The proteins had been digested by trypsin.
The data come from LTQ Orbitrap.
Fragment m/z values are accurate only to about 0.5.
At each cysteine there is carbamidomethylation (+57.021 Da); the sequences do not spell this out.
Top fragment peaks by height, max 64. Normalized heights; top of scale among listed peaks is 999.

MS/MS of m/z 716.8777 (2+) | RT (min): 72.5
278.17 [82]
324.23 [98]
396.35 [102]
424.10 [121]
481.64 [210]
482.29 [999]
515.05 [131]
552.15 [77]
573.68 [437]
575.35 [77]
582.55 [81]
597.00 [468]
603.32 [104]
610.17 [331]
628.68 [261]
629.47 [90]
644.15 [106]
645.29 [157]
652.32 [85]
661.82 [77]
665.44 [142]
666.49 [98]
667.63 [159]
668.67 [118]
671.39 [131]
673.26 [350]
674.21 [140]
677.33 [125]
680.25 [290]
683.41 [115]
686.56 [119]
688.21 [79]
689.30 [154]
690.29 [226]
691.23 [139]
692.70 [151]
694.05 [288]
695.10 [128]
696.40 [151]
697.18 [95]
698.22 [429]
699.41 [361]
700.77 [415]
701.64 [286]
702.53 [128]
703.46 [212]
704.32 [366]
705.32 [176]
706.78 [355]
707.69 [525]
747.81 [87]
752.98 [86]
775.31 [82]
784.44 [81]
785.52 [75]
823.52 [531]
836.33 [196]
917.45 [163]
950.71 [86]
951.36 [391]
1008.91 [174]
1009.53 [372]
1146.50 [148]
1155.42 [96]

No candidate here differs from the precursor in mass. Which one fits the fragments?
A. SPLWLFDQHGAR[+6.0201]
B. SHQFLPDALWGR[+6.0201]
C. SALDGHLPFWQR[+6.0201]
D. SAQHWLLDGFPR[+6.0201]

Answer: D (SAQHWLLDGFPR[+6.0201]). Number of matched b and y ions: 4 for A, 3 for B, 3 for C and 14 for D.

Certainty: near certain, 99%
Annotation:
278.17: y2
424.10: b4
482.29: y4
573.68: y9²⁺
597.00: y5
610.17: b5
673.26: y11²⁺
707.69: precursor-H2O²⁺
823.52: y7
836.33: b7
951.36: b8
1009.53: y8
1146.50: y9
1155.42: b10